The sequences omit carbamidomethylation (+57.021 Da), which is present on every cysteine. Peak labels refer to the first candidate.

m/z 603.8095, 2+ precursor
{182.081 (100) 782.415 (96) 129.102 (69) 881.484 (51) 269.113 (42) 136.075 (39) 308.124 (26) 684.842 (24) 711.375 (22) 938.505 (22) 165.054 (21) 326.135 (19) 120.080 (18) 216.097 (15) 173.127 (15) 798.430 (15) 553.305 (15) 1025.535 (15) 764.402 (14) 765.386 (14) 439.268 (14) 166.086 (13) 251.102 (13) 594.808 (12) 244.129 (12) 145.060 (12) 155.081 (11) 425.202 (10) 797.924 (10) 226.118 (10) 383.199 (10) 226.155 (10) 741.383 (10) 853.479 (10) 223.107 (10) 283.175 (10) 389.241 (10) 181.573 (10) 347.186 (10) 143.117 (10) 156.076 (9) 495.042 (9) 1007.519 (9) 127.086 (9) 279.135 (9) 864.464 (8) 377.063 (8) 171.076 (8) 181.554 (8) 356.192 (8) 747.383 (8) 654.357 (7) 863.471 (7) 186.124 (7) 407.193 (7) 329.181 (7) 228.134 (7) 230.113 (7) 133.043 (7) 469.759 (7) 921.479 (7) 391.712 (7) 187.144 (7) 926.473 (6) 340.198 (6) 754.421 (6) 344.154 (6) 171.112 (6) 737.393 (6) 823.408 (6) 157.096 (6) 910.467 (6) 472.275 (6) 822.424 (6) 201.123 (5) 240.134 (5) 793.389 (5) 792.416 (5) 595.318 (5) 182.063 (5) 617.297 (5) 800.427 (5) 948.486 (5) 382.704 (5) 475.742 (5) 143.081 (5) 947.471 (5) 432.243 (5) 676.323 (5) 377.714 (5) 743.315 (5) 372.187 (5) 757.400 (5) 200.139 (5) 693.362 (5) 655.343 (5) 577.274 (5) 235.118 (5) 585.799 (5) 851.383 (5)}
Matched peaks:
182.08: y_1+
269.11: y_2+
326.14: y_3+
425.20: y_4+
155.08: b_2+
283.18: b_3+
340.20: b_4+
439.27: b_5+
553.31: b_6+
654.36: b_7+
711.38: b_8+
356.19: b_8++
782.42: b_9+
391.71: b_9++
881.48: b_10+
938.51: b_11+
469.76: b_11++
1025.54: b_12+
251.10: y_2-H2O+
308.12: y_3-H2O+
407.19: y_4-H2O+
693.36: b_8-H2O+
347.19: b_8-H2O++
764.40: b_9-H2O+
765.39: b_9-NH3+
382.70: b_9-H2O++
383.20: b_9-NH3++
863.47: b_10-H2O+
864.46: b_10-NH3+
432.24: b_10-H2O++
921.48: b_11-NH3+
1007.52: b_12-H2O+
127.09: a_2+
754.42: a_9+
594.81: p-H2O++
129.10: GV-CO internal
143.12: AV-CO internal
145.06: GS internal
157.10: GV internal
171.11: AV internal
186.12: KG internal
216.10: NT internal
226.12: VGS-H2O internal
226.16: PK internal
228.13: GAV internal
230.11: TGA internal
244.13: VGS internal
329.18: TGAV internal
344.15: NTGA internal
372.19: GVNT internal
136.08: imm Y
First choice: GPKGVNTGAVGSY
Match probability: 99%
Lower-ranked matches: nothing close
Theoretical neutral mass: 1205.6041 Da
Mass error: +0.3 ppm
Explained intensity: 69%
Cleavages seen: 11 of 12
Protein's organism: Homo sapiens
Neutral mass: 1205.604 Da

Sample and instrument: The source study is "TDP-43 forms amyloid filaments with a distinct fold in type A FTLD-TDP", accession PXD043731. Biological source: Homo sapiens. Proteolysis: chymotrypsin. Spectra were acquired by HCD fragmentation; the instrument was Orbitrap Eclipse.